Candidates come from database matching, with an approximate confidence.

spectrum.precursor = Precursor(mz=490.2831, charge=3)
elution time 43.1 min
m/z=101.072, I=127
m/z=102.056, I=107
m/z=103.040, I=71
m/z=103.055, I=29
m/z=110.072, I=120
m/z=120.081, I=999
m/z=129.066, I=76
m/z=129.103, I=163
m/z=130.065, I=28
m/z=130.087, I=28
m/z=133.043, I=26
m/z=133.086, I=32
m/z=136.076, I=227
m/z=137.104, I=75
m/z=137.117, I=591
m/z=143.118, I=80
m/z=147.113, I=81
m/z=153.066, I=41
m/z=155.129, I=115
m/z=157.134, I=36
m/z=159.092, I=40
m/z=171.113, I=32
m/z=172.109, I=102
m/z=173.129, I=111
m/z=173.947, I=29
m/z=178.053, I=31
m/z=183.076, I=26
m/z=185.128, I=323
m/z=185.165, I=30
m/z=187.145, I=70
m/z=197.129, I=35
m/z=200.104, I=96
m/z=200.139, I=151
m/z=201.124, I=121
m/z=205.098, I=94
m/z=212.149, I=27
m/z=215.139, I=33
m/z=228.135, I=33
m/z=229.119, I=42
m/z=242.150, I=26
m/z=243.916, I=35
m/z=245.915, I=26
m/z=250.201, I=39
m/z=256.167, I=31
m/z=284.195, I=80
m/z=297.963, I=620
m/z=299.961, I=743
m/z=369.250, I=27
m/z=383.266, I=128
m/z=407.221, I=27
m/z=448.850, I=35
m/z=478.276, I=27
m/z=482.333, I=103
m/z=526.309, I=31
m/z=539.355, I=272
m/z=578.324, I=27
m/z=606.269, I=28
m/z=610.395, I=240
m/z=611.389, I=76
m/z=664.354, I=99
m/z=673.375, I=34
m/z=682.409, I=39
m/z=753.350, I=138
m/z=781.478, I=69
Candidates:
- LK(+8.01)EVFSM(+15.99)AGVVVR(+10.01) 99%
Modified residues: a heavy SILAC label on K2, oxidation on M7 and a heavy SILAC label on R13
Formula: C53[13C]12H111N11[15N]6O18S
Share of listed intensity explained: 32%
Bond coverage: 7 of 12
Observed mass: 1467.827 Da
Residues whose order the peaks leave open: L1-K2, E3-M7
Fragment annotation:
102.06 immonium E
120.08 immonium F
185.13 y1
228.14 int AGV
250.20 b2
256.17 int GVV
284.20 y2
383.27 y3
407.22 y11^3+
482.33 y4
539.36 y5
610.40 y6

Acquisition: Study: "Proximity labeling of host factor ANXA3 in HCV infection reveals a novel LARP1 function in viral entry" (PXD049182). SILAC-labeled Huh7.5 cells, biotin labeling, streptavidin pull-down of mixed light/heavy lysates, SDS-PAGE and in-gel trypsin digestion; nanoAcquity C18 60 min gradient, Q Exactive DDA top15 HCD. The sample: organism: Homo sapiens; hepatitis C virus; strain: Huh7.5; material: cell lysate streptavidin pull-down; extract: biotinylated proteins, streptavidin enrichment, in-gel trypsin digest. The peptides come from proteins digested with trypsin. Fragmentation by HCD; spectra measured on Q Exactive.